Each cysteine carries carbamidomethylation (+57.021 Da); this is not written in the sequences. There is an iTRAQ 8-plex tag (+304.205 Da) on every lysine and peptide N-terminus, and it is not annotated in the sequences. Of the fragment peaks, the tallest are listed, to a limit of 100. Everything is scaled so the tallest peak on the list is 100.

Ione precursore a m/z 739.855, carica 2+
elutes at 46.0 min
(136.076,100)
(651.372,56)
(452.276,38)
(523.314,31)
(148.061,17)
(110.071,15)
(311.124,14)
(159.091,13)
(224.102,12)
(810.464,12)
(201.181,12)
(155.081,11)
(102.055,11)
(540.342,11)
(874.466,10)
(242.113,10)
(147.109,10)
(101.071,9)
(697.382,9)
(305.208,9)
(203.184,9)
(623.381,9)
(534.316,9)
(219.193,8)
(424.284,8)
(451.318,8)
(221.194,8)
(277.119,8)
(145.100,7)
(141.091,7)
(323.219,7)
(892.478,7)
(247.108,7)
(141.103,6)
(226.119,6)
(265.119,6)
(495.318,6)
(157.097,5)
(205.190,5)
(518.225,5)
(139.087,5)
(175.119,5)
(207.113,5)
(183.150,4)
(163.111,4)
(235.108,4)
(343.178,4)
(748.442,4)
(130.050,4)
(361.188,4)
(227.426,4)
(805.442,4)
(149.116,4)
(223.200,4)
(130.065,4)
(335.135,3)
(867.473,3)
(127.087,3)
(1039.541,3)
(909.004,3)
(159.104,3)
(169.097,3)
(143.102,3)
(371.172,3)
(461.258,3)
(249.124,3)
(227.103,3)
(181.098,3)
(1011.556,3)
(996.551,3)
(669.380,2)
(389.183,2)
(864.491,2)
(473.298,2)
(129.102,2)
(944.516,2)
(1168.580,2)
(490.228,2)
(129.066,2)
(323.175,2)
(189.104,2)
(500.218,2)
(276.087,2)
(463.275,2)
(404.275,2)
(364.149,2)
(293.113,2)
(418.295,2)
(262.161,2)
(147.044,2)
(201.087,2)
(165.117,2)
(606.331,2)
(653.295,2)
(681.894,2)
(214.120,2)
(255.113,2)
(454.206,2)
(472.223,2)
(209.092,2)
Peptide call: FAQPGSFEYE - very strong
Molecular formula: C62[13C]7H95N14[15N]O21
Share of listed intensity explained: 55%
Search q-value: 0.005
Measured neutral mass: 1477.695 Da
Specificity: one end was not made by the enzyme
Annotation: 101.071 = imm. Q, 102.055 = imm. E, 127.087 = internal-PG-CO, 130.050 = y1-H2O, 136.076 = imm. Y, 148.061 = y1, 155.081 = internal-PG, 207.113 = internal-SF-CO, 224.102 = internal-PGS-H2O, 226.119 = internal-QP, 235.108 = internal-SF, 242.113 = internal-PGS, 293.113 = y2-H2O, 305.208 = whole tag, 311.124 = y2, 364.149 = internal-SFE, 424.284 = a1, 452.276 = b1, 495.318 = a2, 523.314 = b2, 623.381 = a3, 651.372 = b3, 748.442 = b4, 805.442 = b5, 874.466 = b6-H2O, 892.478 = b6, 1039.541 = b7, 1168.580 = b8

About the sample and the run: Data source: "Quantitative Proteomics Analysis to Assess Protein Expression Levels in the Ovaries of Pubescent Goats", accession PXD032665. The sample originates from Capra hircus. Sample conditions: strain: Anhui white goat; material: ovary; itraq mix: prepubertal and pubertal ovaries. Proteolytic enzyme: trypsin. The experiment used Q Exactive HF as its mass spectrometer.